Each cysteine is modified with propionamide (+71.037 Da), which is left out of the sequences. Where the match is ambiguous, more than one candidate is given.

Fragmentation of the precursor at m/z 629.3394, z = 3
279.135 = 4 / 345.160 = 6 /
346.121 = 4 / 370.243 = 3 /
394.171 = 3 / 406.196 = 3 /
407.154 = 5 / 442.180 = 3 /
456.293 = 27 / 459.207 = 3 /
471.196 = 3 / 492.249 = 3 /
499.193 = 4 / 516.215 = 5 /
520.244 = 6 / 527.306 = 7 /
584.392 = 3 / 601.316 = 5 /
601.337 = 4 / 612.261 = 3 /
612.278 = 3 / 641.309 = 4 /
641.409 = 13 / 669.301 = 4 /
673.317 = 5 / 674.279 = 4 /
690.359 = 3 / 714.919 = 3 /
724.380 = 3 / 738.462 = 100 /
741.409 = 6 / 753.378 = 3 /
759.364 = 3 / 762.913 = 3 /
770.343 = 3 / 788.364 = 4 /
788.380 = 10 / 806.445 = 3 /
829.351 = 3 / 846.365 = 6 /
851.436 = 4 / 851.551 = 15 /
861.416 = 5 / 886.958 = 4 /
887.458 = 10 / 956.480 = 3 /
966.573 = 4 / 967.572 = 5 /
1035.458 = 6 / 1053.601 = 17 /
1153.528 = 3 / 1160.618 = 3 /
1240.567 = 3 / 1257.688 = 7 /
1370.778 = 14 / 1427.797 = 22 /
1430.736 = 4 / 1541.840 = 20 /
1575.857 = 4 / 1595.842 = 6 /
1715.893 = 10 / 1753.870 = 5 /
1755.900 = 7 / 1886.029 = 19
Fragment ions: y7 = 738.46 | y4 = 456.29 | y14 = 1427.80 | y15 = 1541.84 | y10 = 1053.60 | y8 = 851.55 | y13 = 1370.78 | y6 = 641.41 | y16 = 1715.89 | y10^2 = 527.31 | y12 = 1257.69 | y17-NH3 = 1755.90 | b10 = 1035.46 | b3 = 345.16 | int(GFSD) = 407.15 | b5 = 516.22 | b5-NH3 = 499.19 | y9 = 966.57 | y17^2 = 886.96 | b7-NH3 = 669.30 | y5 = 584.39 | y15-NH3^2 = 762.91 | b4 = 459.21 | b6-NH3 = 612.28 | b4-NH3 = 442.18
Suggested sequence: LGCNGLGFSDLPGKPLAR, 99%
Formula: C83H136N24O24S
Precursor error: +4.4 ppm
Protein match: cGMP-dependent 3',5'-cyclic phosphodiesterase (PDE2A, O00408)
Location: 117-134
Organism: Homo sapiens
Residues the ladder does not order: G7-F8, P15-R18

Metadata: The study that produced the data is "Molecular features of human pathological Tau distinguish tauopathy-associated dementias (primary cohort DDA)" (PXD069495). Origin (species): Homo sapiens. Conditions of this sample: material: cerebral cortex; clinical group: chronic traumatic encephalopathy; extract: sarkosyl-insoluble fraction. Cleaved with trypsin. The mass spectrometer was timsTOF Pro.